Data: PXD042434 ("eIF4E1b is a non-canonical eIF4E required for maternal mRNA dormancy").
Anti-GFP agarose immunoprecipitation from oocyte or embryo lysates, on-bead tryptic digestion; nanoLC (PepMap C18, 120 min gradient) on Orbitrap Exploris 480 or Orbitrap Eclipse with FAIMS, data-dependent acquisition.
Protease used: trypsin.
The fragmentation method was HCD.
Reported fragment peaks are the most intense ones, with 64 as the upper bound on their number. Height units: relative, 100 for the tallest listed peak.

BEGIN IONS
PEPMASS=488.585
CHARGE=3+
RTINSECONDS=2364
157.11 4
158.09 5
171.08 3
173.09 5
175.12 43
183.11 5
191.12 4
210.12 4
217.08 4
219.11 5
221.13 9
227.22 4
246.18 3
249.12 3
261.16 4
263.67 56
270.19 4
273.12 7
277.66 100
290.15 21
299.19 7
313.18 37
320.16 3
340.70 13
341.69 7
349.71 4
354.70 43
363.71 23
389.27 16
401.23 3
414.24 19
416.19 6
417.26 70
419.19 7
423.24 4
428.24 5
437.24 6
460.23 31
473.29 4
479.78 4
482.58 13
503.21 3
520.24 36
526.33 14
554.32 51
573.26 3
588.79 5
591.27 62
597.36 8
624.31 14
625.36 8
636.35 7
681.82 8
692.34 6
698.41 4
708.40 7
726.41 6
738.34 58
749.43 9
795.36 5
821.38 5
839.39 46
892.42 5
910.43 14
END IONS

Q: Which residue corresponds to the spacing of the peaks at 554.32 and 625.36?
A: Observed difference: 71.04. Matching residue: alanine (A). Residue mass: 71.04.

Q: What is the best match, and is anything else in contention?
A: {"RLFHATFATEDR": 0.99}

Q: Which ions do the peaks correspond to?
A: b4++ = 277.66, b3+ = 417.26, y5+ = 591.27, y6+ = 738.34, b4+ = 554.32, y7+ = 839.39, b6-H2O++ = 354.70, y1+ = 175.12, b5++ = 313.18, y4+ = 520.24, b6++ = 363.71, y2+ = 290.15, a3+ = 389.27, y8+ = 910.43, a4+ = 526.33, precursor-H2O+++ = 482.58, TF-CO internal = 221.13, b5+ = 625.36, a5+ = 597.36, y2-NH3+ = 273.12, y3+ = 419.19, b6-H2O+ = 708.40, b7++ = 437.24, b6+ = 726.41, y1-NH3+ = 158.09, y8-H2O+ = 892.42, AT internal = 173.09, b7-H2O++ = 428.24, y7-H2O+ = 821.38, FA internal = 219.11, y1-H2O+ = 157.11, a6+ = 698.41, b2+ = 270.19, FA-CO internal = 191.12, TF internal = 249.12, y5-H2O+ = 573.26, y4-NH3+ = 503.21, ATF internal = 320.16

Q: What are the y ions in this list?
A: y1, y2, y3, y4, y5, y6, y7 and y8.

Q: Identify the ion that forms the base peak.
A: m/z 277.66 represents b4++, namely the first 4 residues (RLFH), charge 2+.

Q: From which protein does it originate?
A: Enoyl-CoA hydratase, mitochondrial (echs1, Q7ZZ04), residues 262 to 273.

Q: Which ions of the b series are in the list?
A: b2, b3, b4, b5, b6 and b7.